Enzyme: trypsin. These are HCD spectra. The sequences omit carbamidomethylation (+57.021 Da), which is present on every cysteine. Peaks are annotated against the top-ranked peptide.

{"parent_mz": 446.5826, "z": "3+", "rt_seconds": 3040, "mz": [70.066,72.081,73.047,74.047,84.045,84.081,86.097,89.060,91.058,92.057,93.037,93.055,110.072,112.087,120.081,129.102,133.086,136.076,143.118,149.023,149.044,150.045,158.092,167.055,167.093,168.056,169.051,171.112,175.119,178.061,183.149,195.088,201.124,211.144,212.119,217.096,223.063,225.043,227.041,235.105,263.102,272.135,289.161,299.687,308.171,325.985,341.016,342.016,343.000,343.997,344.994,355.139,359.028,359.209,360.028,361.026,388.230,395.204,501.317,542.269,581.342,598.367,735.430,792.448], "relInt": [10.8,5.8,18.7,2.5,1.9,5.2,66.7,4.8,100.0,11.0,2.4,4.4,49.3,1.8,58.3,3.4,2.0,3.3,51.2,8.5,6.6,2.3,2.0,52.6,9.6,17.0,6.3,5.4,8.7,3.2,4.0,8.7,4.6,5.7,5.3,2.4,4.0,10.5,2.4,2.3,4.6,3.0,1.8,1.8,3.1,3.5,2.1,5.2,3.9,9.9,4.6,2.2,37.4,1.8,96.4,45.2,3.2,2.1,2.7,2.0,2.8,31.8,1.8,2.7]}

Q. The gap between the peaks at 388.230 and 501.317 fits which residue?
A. The gap amounts to 113.087; the matching residue is leucine or isoleucine (L/I) at residue mass 113.084.

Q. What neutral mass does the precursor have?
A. Take the m/z, subtract 1.00728, multiply what remains by 3, and you get 1336.726 Da.

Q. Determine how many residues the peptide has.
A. 12 residues long.

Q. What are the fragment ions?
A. y1 +R = 175.119; y2 +N = 289.161; y3 +V = 388.230; y4 +L = 501.317; y5 +P = 598.367; y5^2 = 299.687; y6 +H = 735.430; y7 +G = 792.448; b2 +GL = 171.112; y1-NH3 = 158.092; y2-NH3 = 272.135; y5-NH3 = 581.342; a2 = 143.118; LGH internal = 308.171; immonium P = 70.066; immonium V = 72.081; immonium L/I = 86.097; immonium H = 110.072; immonium R-NH3 = 112.087; immonium F = 120.081

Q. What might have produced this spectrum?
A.
#1 GLFDLGHPLVNR (confident, 99%)

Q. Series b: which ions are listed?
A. b2.

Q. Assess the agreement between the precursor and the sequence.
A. From the calculated m/z, 446.5823, an error of +0.6 ppm follows.

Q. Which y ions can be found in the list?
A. y1, y2, y3, y4, y5, y6 and y7.

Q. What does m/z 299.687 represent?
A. The signal at m/z 299.687 is annotated y5^2: the last 5 residues (PLVNR), charge 2+.